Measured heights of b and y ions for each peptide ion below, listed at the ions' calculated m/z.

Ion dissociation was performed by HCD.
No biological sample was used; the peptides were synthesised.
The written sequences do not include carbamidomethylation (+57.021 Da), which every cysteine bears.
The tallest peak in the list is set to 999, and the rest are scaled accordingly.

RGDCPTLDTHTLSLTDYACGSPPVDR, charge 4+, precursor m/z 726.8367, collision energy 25
175.119 35 <y1+>
290.146 18 <y2+>
292.164 247 <y5++>
329.157 14 <b3+>
335.680 23 <y6++>
344.148 7 <b6++>
400.690 4 <b7++>
444.206 161 <y8++>
458.203 6 <b8++>
479.724 32 <y9++>
486.267 71 <y4+>
489.187 6 <b4+>
556.939 18 <b15+++>
561.256 6 <y10++>
577.256 6 <b10++>
583.320 501 <y5+>
595.281 15 <b16+++>
618.769 4 <y11++>
627.780 20 <b11++>
649.635 41 <b17+++>
663.983 7 <y18+++>
670.352 107 <y6+>
673.314 85 <b18+++>
684.322 66 <b12++>
687.288 9 <b6+>
727.373 999 <y7+>
745.665 6 <b20+++>
774.676 16 <b21+++>
784.380 49 <b14++>
825.893 32 <y15++>
834.904 45 <b15++>
887.404 206 <y8+>
892.418 559 <b16++>
915.399 25 <b8+>
958.441 48 <y9+>
973.949 214 <b17++>
995.470 11 <y18++>
1009.468 263 <b18++>
1089.483 18 <b19++>
1117.994 16 <b20++>
1153.505 23 <b10+>
1161.510 32 <b21++>
1367.637 6 <b12+>

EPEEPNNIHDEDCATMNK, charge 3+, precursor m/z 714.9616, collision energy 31
147.113 66 <y1+>
227.103 50 <b2+>
261.156 211 <y2+>
356.145 50 <b3+>
392.196 95 <y3+>
485.188 24 <b4+>
493.244 98 <y4+>
564.281 52 <y5+>
610.737 119 <y10++>
667.279 19 <y11++>
724.301 203 <y12++>
724.312 203 <y6+>
781.322 142 <y13++>
829.849 999 <y14++>
839.339 41 <y7+>
894.370 27 <y15++>
941.865 62 <b16++>
958.891 48 <y16++>
968.381 47 <y8+>
1083.408 154 <y9+>
1220.467 208 <y10+>
1333.551 27 <y11+>

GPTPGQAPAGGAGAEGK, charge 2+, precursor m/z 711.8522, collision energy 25
147.113 5 <y1+>
155.081 36 <b2+>
204.134 32 <y2+>
256.129 84 <b3+>
333.177 12 <y3+>
353.182 3 <b4+>
404.214 4 <y4+>
407.706 5 <y10++>
410.203 10 <b5+>
443.225 1 <y11++>
461.235 14 <y5+>
507.254 10 <y12++>
532.273 6 <y6+>
535.765 1 <y13++>
538.262 31 <b6+>
584.291 999 <y14++>
589.294 10 <y7+>
609.299 88 <b7+>
634.815 62 <y15++>
646.315 23 <y8+>
683.341 8 <y16++>
706.352 2 <b8+>
717.353 8 <y9+>
777.389 8 <b9+>
814.405 240 <y10+>
834.410 4 <b10+>
885.442 87 <y11+>
891.432 2 <b11+>
962.469 6 <b12+>
1013.501 15 <y12+>
1019.490 3 <b13+>
1070.522 23 <y13+>
1090.528 6 <b14+>
1167.575 108 <y14+>
1219.570 14 <b15+>
1268.623 20 <y15+>
1276.592 3 <b16+>

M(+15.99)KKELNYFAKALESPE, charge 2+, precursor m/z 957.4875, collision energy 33
148.060 48 <y1+>
245.113 999 <y2+>
276.138 84 <b2+>
332.145 198 <y3+>
404.233 44 <b3+>
533.275 54 <b4+>
571.289 27 <b9++>
635.337 23 <b10++>
646.359 30 <b5+>
670.855 66 <b11++>
727.397 72 <b12++>
760.402 60 <b6+>
773.404 33 <y7+>
835.435 47 <b14++>
844.441 56 <y8+>
923.466 44 <b7+>
1141.571 67 <b9+>

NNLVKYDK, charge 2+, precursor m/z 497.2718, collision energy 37
147.113 455 <y1+>
229.093 980 <b2+>
262.140 430 <y2+>
326.687 16 <y5++>
342.177 447 <b3+>
383.229 24 <y6++>
424.219 83 <b7++>
425.203 999 <y3+>
440.250 70 <y7++>
441.246 22 <b4+>
553.298 585 <y4+>
652.366 685 <y5+>
765.451 381 <y6+>
879.493 103 <y7+>

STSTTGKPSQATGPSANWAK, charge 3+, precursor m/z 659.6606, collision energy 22
147.113 19 <y1+>
189.087 335 <b2+>
218.150 34 <y2+>
377.167 28 <b4+>
387.201 403 <y7++>
404.229 18 <y3+>
415.711 217 <y8++>
466.235 178 <y9++>
478.214 48 <b5+>
488.241 53 <b10++>
501.754 37 <y10++>
518.272 22 <y4+>
523.759 130 <b11++>
565.783 64 <y11++>
574.283 146 <b12++>
589.309 50 <y5+>
602.794 119 <b13++>
657.826 101 <y13++>
663.331 42 <b7+>
676.341 46 <y6+>
721.873 31 <y14++>
730.355 10 <b16++>
750.384 384 <y15++>
773.394 604 <y7+>
787.376 26 <b17++>
800.908 341 <y16++>
830.416 533 <y8+>
847.416 12 <b9+>
851.431 302 <y17++>
880.416 19 <b18++>
894.947 999 <y18++>
931.463 266 <y9+>
975.474 48 <b10+>
1002.500 91 <y10+>
1046.511 101 <b11+>
1147.559 77 <b12+>
1204.580 76 <b13+>
1314.644 31 <y13+>

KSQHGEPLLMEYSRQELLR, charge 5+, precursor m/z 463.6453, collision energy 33
175.119 808 <y1+>
216.134 13 <b2+>
223.110 37 <b6+++>
269.640 19 <b5++>
288.203 178 <y2+>
329.698 14 <y5++>
334.162 162 <b6++>
344.193 13 <b3+>
382.688 737 <b7++>
401.287 153 <y3+>
407.748 58 <y6++>
439.230 622 <b8++>
451.264 313 <y7++>
481.252 78 <b4+>
495.772 247 <b9++>
530.330 69 <y4+>
532.796 762 <y8++>
597.317 999 <y9++>
658.388 90 <y5+>
662.838 499 <y10++>
667.316 213 <b6+>
719.380 44 <y11++>
764.369 34 <b7+>
877.453 162 <b8+>
990.537 27 <b9+>